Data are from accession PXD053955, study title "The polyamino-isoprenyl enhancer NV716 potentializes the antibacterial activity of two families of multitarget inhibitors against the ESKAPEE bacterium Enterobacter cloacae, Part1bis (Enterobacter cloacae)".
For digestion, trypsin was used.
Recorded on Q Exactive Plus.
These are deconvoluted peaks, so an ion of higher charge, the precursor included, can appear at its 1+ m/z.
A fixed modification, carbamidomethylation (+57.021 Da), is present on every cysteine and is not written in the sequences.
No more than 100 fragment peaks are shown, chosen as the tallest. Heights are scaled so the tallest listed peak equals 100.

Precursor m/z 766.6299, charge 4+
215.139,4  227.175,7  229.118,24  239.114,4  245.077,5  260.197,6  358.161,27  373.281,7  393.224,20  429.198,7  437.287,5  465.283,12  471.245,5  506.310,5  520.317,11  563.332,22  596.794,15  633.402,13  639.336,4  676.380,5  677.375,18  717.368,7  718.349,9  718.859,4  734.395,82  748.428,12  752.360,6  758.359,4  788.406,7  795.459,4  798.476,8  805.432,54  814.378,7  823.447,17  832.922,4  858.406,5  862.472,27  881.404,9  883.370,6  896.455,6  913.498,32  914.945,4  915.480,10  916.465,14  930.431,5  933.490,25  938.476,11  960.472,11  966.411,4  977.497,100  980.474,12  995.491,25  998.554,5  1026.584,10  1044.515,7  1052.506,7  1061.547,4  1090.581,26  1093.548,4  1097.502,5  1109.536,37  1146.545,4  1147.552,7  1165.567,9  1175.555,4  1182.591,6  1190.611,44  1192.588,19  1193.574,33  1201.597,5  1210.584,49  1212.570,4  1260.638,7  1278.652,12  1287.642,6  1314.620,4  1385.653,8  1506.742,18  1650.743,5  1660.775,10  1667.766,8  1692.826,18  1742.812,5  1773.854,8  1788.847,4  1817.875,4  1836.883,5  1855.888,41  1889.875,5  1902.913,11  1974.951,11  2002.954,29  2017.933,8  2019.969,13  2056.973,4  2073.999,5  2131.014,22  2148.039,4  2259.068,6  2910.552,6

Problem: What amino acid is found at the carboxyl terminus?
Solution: The residue is arginine (R).

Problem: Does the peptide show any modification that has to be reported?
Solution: No modification to report.

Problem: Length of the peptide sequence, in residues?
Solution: Number of residues: 27.

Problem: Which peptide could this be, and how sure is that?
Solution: IDEIATDVDKTPHAWYFQQAGNGIFAR 0.99

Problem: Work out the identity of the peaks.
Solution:
| m/z | ion |
|---|---|
| 393.224 | y3 |
| 506.310 | y4 |
| 563.332 | y5 |
| 677.375 | y6 |
| 734.395 | y7 |
| 805.432 | y8 |
| 933.490 | y9 |
| 1061.547 | y10 |
| 229.118 | b2 |
| 358.161 | b3 |
| 471.245 | b4 |
| 758.359 | b7 |
| 1201.597 | b11 |
| 1506.742 | b14 |
| 1692.826 | b15 |
| 1855.888 | b16 |
| 2002.954 | b17 |
| 2131.014 | b18 |
| 2259.068 | b19 |
| 1165.567 | b20²⁺ |
| 717.368 | y7-NH3 |
| 788.406 | y8-NH3 |
| 916.465 | y9-NH3 |
| 1044.515 | y10-NH3 |
| 1974.951 | a17 |
| 429.198 | internal DEIA |

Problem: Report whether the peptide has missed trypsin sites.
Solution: 1 in total, after K10.